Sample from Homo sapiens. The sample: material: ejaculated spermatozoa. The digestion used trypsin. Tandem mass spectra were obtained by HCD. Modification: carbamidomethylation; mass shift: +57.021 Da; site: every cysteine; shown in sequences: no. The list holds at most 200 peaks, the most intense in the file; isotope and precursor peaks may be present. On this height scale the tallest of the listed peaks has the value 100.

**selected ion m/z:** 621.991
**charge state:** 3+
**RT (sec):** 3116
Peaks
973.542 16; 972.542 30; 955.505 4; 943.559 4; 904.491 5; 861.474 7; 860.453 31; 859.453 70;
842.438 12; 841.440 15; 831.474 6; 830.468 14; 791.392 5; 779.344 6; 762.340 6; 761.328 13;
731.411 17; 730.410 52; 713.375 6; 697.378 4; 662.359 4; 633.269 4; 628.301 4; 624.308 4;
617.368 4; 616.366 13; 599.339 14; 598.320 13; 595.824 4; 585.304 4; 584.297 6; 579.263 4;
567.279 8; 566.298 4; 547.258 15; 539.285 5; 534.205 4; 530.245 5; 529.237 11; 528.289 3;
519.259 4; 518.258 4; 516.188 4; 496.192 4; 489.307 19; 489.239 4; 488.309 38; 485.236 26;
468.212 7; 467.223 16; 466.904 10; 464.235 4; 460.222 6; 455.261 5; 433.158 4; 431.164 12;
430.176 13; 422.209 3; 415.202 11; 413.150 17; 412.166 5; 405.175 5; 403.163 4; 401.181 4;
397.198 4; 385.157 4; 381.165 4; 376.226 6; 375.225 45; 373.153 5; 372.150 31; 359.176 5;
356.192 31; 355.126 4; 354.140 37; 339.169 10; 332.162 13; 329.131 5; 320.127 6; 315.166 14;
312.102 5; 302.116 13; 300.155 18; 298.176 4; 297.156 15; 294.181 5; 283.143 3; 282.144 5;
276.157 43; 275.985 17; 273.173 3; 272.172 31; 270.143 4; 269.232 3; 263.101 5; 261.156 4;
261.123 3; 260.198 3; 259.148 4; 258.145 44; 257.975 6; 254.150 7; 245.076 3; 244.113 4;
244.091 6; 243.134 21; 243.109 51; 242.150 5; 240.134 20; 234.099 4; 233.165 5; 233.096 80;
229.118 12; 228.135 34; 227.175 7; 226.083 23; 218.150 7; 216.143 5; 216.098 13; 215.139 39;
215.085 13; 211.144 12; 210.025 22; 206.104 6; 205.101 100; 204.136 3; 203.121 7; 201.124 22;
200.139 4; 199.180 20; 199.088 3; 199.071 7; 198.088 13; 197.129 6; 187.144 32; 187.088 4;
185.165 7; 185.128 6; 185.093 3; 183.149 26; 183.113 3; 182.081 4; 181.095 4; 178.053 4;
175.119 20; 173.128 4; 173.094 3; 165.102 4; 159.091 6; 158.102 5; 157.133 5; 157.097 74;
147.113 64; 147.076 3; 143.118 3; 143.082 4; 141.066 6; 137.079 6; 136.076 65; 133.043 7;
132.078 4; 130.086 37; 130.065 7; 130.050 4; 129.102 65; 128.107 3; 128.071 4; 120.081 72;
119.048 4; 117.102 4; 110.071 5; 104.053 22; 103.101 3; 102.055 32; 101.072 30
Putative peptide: TMVQSMTLLENQLVEK
Assignment confidence: 0.99
Mods: none
Bonds covered: 13 of 15
Protein match: Cilia- and flagella-associated protein 69 (CFAP69, A5D8W1)
Residues: 199-214
Measured neutral mass: 1862.951 Da
Order not fixed by the main ion series: T1-M2, M6-T7
Assigned peaks: 101.072 = Imm-Q, 102.055 = Imm-E, 104.053 = Imm-M, 129.102 = y1-H2O, 130.086 = y1-NH3, 147.113 = y1, 205.101 = a2, 206.104 = a2 13C, 215.085 = b2-H2O, 233.096 = b2, 234.099 = b2 13C, 258.145 = y2-H2O, 259.148 = y2-H2O 13C, 276.157 = y2, 297.156 = int. VQS-H2O, 302.116 = int. SMT-H2O, 315.166 = int. VQS, 320.127 = int. SMT, 332.162 = b3, 354.140 = int. ENQ-H2O, 356.192 = int. NQL, 359.176 = int. MVQ, 372.150 = int. ENQ, 373.153 = int. ENQ 13C, 375.225 = y3, 376.226 = y3 13C, 455.261 = int. NQLV, 460.222 = b4, 485.236 = int. LENQ, 488.309 = y4, 489.307 = y4 13C, 519.259 = a5, 547.258 = b5, 599.339 = y5-NH3, 616.366 = y5, 617.368 = y5 13C, 713.375 = y6-NH3, 730.410 = y6, 731.411 = y6 13C, 761.328 = b7-H2O, 779.344 = b7, 841.440 = y7-H2O, 842.438 = y7-H2O 13C, 859.453 = y7, 860.453 = y7 13C, 955.505 = y8-NH3, 972.542 = y8, 973.542 = y8 13C